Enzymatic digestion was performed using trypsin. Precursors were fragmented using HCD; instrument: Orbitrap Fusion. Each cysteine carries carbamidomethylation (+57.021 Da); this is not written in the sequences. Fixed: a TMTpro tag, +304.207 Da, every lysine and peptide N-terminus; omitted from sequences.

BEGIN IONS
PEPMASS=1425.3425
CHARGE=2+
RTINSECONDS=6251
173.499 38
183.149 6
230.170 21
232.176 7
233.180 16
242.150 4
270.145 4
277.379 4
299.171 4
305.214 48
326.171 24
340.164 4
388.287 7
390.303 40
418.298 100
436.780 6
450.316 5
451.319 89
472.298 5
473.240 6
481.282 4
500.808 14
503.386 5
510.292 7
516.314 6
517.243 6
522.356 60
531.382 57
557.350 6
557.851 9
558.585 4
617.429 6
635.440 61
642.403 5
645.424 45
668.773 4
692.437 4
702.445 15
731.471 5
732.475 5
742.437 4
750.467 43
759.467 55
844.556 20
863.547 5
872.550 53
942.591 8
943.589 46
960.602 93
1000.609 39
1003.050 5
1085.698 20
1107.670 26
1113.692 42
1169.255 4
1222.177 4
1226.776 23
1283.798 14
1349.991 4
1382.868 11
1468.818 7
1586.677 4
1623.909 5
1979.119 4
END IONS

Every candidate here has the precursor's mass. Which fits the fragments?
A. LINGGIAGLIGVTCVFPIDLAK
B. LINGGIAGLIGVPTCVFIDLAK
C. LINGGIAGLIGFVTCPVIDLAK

A - LINGGIAGLIGVTCVFPIDLAK.

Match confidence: 99%
Fragment assignments: 418.30 = b1 | 960.60 = y6 | 451.32 = y1 | 635.44 = y3 | 522.36 = y2 | 531.38 = b2 | 759.47 = b5 | 872.55 = b6 | 305.21 = intact tag | 943.59 = b7 | 645.42 = b3 | 750.47 = y4 | 1113.69 = b9 | 390.30 = a1 | 1000.61 = b8 | 1107.67 = y7 | 326.17 = int. PID | 1226.78 = b10 | 844.56 = a6 | 1085.70 = a9 | 702.45 = b4 | 1283.80 = b11 | 1382.87 = b12 | 942.59 = y6-H2O | 510.29 = int. PIDLA | 617.43 = a3 | 473.24 = int. FPID | 863.55 = y5 | 503.39 = a2 | 1623.91 = y12 | 731.47 = a5 | 299.17 = int. GGIA | 742.44 = b5-NH3 | 242.15 = int. GIA